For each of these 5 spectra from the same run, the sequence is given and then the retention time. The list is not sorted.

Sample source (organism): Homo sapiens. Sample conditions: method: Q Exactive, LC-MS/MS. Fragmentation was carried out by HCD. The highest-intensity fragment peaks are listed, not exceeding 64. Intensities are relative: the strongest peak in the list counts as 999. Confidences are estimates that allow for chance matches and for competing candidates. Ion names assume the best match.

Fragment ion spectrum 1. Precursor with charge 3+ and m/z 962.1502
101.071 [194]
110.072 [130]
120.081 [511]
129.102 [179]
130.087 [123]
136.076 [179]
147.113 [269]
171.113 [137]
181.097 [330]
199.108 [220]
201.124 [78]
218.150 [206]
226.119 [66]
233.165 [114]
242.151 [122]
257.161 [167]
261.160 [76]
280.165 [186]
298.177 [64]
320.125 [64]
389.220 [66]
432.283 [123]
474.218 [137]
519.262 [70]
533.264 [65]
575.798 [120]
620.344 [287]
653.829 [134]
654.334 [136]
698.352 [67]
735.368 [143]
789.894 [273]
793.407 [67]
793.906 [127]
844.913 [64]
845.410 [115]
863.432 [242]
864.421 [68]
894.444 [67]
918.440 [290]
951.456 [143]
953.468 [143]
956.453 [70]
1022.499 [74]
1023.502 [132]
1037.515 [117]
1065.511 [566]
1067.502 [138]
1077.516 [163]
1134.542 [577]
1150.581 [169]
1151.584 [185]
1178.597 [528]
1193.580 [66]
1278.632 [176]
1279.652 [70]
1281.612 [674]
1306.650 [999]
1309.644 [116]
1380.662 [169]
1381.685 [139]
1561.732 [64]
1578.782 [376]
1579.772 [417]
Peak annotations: 147.113 y1, 218.150 y2, 432.283 y4, 620.344 y6, 735.368 y7, 863.432 y8, 1077.516 y10, 1134.542 y11, 1281.612 y12, 1578.782 y15, 789.894 y15(2+), 698.352 b8, 918.440 b10, 1065.511 b11, 533.264 b11(2+), 1178.597 b12, 1306.650 b13, 653.829 b13(2+), 129.102 y1-H2O, 130.087 y1-NH3, 201.124 y2-NH3, 845.410 y8-H2O, 844.913 y16-H2O(2+), 793.407 b16-H2O(2+), 793.906 b16-NH3(2+), 953.468 b19-NH3(2+), 1037.515 a11, 171.113 int(GI), 181.097 int(PT-H2O), 199.108 int(PT), 226.119 int(QP), 233.165 int(FI-CO), 242.151 int(IQ), 261.160 int(FI), 280.165 int(PTV-H2O), 298.177 int(PTV), 320.125 int(FGD), 389.220 int(FIQ), 101.071 imm(Q), 120.081 imm(F), 136.076 imm(Y), 654.334 b13(2+)+i, 1579.772 y15+i
Shortlist:
* GGGIAADRGYFIQPTVFGDVQDGMTIAK [0.99]
RT: 177.0 min

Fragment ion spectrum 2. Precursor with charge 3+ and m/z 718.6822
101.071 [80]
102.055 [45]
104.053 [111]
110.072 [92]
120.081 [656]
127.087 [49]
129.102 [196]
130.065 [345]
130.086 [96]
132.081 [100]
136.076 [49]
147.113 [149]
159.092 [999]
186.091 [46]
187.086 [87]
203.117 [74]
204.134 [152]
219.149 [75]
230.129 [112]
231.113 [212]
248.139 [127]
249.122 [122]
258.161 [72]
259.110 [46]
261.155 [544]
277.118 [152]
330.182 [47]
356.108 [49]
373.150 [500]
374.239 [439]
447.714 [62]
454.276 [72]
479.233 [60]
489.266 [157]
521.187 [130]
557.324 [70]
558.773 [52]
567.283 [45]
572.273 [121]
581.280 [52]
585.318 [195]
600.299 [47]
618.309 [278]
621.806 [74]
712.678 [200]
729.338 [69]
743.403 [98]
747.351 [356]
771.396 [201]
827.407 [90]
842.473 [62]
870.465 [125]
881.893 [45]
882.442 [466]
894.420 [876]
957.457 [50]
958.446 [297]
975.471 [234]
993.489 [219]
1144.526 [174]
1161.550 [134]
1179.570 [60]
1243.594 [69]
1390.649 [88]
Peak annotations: 147.113 y1, 204.134 y2, 261.155 y3, 374.239 y4, 489.266 y5, 618.309 y6, 747.351 y7, 894.420 y8, 447.714 y8(2+), 993.489 y9, 1179.570 y10, 882.442 y15(2+), 975.471 b8, 1161.550 b9, 581.280 b9(2+), 129.102 y1-H2O, 130.086 y1-NH3, 600.299 y6-H2O, 729.338 y7-H2O, 259.110 b2-NH3, 373.150 b3-H2O, 827.407 b7-NH3, 957.457 b8-H2O, 958.446 b8-NH3, 479.233 b8-H2O(2+), 1144.526 b9-NH3, 572.273 b9-H2O(2+), 1243.594 b10-NH3, 621.806 b10-H2O(2+), 1390.649 b11-NH3, 881.893 b14-H2O(2+), 101.071 a1, 248.139 a2, 712.678 precursor-H2O(3+), 249.122 int(FE-CO), 277.118 int(FE), 454.276 int(PRVT), 521.187 int(FEED), 585.318 int(PRVTM), 771.396 int(PRVTMW), 102.055 imm(E), 104.053 imm(M), 120.081 imm(F), 159.092 imm(W)
Shortlist:
* QFDPRVTMWVFEEDIGGK [0.99]
RT: 207.6 min

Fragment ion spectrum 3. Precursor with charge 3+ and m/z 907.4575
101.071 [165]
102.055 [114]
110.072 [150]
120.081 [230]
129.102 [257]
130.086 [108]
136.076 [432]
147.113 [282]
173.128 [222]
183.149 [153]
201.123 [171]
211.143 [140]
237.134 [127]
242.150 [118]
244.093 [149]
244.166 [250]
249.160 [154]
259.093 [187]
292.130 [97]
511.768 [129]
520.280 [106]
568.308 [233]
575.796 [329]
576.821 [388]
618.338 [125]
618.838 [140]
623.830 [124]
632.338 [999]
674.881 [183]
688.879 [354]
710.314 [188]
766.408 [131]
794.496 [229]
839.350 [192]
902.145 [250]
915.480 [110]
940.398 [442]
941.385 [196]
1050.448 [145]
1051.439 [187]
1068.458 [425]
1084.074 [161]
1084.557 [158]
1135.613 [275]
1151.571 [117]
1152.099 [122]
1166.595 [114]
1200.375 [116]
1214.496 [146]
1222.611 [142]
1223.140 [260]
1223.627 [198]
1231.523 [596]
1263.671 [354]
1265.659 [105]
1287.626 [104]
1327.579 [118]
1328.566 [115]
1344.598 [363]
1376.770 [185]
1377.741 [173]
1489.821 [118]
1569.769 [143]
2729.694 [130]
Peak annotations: 710.314 y5, 839.350 y6, 940.398 y7, 1068.458 y8, 1231.523 y9, 1344.598 y10, 211.143 b2, 794.496 b7, 1135.613 b10, 568.308 b10(2+), 1263.671 b11, 632.338 b11(2+), 1376.770 b12, 688.879 b12(2+), 1489.821 b13, 1084.074 b18(2+), 1222.611 b20(2+), 259.093 y2-H2O, 1050.448 y8-H2O, 1051.439 y8-NH3, 1214.496 y9-NH3, 1327.579 y10-NH3, 623.830 b11-NH3(2+), 183.149 a2, 242.150 int(QI), 244.093 int(DQ), 292.130 int(YQ), 101.071 imm(Q), 102.055 imm(E), 136.076 imm(Y)
Shortlist:
* LPILRSNPEDQILYQTERYNEE [0.99]
RT: 135.7 min

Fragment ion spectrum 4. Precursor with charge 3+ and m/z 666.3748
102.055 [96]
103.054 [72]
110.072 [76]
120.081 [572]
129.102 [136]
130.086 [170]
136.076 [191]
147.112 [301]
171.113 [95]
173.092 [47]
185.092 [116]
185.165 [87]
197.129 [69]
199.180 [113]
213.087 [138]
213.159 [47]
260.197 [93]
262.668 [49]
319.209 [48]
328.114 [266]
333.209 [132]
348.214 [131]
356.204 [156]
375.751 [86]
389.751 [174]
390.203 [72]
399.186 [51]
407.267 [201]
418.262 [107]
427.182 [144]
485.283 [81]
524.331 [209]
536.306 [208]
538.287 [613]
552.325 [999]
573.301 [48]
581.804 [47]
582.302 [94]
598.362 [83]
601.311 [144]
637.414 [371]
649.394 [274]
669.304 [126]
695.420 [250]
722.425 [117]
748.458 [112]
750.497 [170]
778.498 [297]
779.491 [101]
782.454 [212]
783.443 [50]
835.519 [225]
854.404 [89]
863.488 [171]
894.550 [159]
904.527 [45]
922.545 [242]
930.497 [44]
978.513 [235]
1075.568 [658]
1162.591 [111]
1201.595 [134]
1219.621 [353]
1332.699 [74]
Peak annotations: 147.112 y1, 260.197 y2, 407.267 y3, 536.306 y4, 649.394 y5, 748.458 y6, 863.488 y7, 978.513 y8, 1075.568 y9, 538.287 y9(2+), 1162.591 y10, 581.804 y10(2+), 1219.621 y11, 1332.699 y12, 356.204 b3, 552.325 b5, 333.209 b6(2+), 778.498 b7, 389.751 b7(2+), 835.519 b8, 418.262 b8(2+), 922.545 b9, 129.102 y1-H2O, 130.086 y1-NH3, 601.311 y11-H2O(2+), 904.527 b9-H2O, 524.331 a5, 750.497 a7, 894.550 a9, 171.113 int(LG), 185.092 int(SP), 185.165 int(VI-CO), 197.129 int(PV), 213.087 int(PD), 213.159 int(VI), 328.114 int(PDD), 390.203 int(LEF), 427.182 int(PDDV), 669.304 int(PDDVLE), 102.055 imm(E), 120.081 imm(F)
Shortlist:
* QRAPVILGSPDDVLEFLK [0.99]
RT: 202.7 min

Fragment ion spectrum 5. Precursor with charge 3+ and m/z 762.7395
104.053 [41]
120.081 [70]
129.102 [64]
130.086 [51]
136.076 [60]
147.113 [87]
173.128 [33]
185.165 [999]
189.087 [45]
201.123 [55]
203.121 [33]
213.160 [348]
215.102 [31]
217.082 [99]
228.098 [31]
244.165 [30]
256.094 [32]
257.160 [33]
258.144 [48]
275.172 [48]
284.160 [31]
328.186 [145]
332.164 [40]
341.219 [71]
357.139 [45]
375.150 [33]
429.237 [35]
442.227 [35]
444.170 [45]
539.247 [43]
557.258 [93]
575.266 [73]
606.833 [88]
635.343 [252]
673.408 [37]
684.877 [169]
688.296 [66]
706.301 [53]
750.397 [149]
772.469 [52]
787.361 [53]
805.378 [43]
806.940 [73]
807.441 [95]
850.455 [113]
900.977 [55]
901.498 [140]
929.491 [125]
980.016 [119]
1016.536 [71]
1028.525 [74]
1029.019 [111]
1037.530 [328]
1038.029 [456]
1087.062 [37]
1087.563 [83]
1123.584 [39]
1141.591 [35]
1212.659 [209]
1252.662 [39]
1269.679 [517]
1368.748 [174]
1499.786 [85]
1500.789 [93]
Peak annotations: 147.113 y1, 275.172 y2, 772.469 y6, 1016.536 y8, 1212.659 y10, 606.833 y10(2+), 1269.679 y11, 635.343 y11(2+), 1368.748 y12, 684.877 y12(2+), 1499.786 y13, 750.397 y13(2+), 806.940 y14(2+), 850.455 y15(2+), 900.977 y16(2+), 929.491 y17(2+), 980.016 y18(2+), 1037.530 y19(2+), 1087.062 y20(2+), 213.160 b2, 328.186 b3, 429.237 b4, 129.102 y1-H2O, 130.086 y1-NH3, 257.160 y2-H2O, 258.144 y2-NH3, 1028.525 y19-H2O(2+), 1029.019 y19-NH3(2+), 1252.662 b13-H2O, 185.165 a2, 173.128 int(SL-CO), 189.087 int(TS), 201.123 int(SL), 215.102 int(VD), 217.082 int(DT), 332.164 int(SLM), 375.150 int(DTGT), 104.053 imm(M), 807.441 y14(2+)+i, 1038.029 y19(2+)+i, 1087.563 y20(2+)+i, 1500.789 y13+i
Shortlist:
* IVDTGTSLMVGPVDEVRELQK [0.99]
RT: 137.8 min